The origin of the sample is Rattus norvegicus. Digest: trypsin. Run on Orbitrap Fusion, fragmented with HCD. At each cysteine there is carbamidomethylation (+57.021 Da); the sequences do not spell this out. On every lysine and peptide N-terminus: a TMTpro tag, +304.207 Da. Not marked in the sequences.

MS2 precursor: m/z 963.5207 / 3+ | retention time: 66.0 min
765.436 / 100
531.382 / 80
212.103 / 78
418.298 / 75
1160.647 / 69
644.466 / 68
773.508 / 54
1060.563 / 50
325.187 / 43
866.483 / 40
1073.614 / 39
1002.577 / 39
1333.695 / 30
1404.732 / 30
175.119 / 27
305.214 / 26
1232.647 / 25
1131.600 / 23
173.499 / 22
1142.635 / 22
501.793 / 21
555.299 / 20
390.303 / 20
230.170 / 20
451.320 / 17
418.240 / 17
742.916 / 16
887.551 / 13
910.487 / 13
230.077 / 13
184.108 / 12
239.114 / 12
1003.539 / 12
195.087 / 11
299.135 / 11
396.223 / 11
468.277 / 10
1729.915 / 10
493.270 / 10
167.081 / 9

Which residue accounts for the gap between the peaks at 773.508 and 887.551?
Here the gap is 114.043, a match for asparagine (N) with its residue mass of 114.043.

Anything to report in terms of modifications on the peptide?
No modification to report.

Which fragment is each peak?
y1 at 175.119, y4 at 418.240, y5 at 555.299, y7 at 765.436, y8 at 866.483, y9 at 1003.539, y10 at 1060.563, y11 at 1131.600, y12 at 1232.647, y13 at 1333.695, y14 at 1404.732, b1 at 418.298, b2 at 531.382, b3 at 644.466, b4 at 773.508, b5 at 887.551, b6 at 1002.577, b7 at 1073.614, b8 at 1160.647, y9-H2O^2+ at 493.270, b8-H2O at 1142.635, a1 at 390.303, internal PN-CO at 184.108, internal GH at 195.087, internal PN at 212.103, internal ND at 230.077, internal HT at 239.114, internal SPN at 299.135, internal PNL at 325.187, internal PNLA at 396.223, intact tag at 305.214

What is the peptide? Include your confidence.
LLLENDASPNLATTAGHTPLHTAAR
Reliability: 99%

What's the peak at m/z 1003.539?
m/z 1003.539 is labelled y9, which refers to the last 9 residues (HTPLHTAAR), charge 1+.